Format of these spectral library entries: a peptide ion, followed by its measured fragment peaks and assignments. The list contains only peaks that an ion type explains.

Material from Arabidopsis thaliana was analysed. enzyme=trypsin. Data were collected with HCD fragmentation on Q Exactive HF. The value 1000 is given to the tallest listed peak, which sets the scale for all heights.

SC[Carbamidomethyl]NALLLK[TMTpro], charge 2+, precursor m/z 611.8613
220.075 [48] (a2)
248.070 [417] (b2)
299.171 [100] (int. NAL)
305.214 [371] (intact tag)
346.119 [104] (int. C[Carbamidomethyl]NA)
362.113 [203] (b3)
405.155 [59] (a4)
415.139 [64] (b4-H2O)
433.150 [308] (b4)
451.320 [1000] (y1)
564.404 [568] (y2)
677.488 [330] (y3)
790.572 [102] (y4)
Confidence in the match: confident, 99%